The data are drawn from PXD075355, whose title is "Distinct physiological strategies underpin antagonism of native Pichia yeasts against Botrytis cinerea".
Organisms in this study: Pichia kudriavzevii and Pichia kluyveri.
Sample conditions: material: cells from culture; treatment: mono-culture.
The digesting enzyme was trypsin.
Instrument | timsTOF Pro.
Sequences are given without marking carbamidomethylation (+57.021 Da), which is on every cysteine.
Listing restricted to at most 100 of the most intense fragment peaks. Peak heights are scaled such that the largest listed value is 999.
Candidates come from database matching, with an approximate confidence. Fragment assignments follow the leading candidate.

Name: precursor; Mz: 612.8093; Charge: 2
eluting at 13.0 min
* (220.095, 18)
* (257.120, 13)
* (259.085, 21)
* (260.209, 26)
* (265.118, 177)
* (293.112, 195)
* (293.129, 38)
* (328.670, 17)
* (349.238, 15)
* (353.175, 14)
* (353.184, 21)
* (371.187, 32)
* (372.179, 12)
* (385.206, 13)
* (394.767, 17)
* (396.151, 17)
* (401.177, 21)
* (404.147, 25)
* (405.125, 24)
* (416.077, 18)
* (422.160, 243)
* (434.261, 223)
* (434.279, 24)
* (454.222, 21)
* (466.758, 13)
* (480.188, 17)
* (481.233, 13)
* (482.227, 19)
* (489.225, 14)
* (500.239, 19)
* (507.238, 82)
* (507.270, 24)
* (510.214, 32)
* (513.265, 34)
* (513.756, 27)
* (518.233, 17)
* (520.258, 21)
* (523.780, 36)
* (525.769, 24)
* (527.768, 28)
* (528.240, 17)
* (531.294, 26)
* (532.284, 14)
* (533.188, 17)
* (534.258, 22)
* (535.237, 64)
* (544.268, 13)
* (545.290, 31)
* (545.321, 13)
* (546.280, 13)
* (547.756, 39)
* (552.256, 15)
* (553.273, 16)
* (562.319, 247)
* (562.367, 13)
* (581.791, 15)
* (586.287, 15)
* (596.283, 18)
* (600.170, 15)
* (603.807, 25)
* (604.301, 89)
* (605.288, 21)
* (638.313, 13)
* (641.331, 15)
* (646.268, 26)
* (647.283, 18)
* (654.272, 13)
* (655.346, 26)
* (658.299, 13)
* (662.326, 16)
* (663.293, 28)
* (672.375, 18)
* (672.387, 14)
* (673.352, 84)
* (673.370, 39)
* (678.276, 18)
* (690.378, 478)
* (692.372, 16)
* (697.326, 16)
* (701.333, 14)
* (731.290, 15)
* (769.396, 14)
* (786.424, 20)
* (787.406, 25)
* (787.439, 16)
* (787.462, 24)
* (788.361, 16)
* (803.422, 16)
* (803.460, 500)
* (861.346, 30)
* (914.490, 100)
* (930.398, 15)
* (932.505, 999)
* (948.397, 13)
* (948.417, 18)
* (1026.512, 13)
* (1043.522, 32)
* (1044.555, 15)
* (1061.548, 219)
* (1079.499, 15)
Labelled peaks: y(4) at 434.261; y(5) +Q at 562.319; y(6) +Q at 690.378; y(7) +L at 803.460; y(8) +E at 932.505; y(8)++ at 466.758; y(9) +E at 1061.548; b(2) +YE at 293.112; b(3) +E at 422.160; b(4) +L at 535.237; b(5) +Q at 663.293; y(5)-NH3 at 545.290; y(6)-H2O at 672.375; y(6)-NH3 at 673.352; y(8)-H2O at 914.490; y(9)-H2O at 1043.522; b(3)-H2O at 404.147; b(5)-NH3 at 646.268; b(8)-NH3 at 948.397; a(2) at 265.118; precursor-H2O++ at 603.807; precursor-NH3++ at 604.301; internal EEL at 372.179
Call: YEELQQSSLK
Probability: 0.99
Mods: none; Formula: C53H85N13O20; Explained intensity: 71%; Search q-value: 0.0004; Protein match: Hsp70 family ATPase (DAPK24_038850, A0AAV5R7L8); Protein positions: 614-623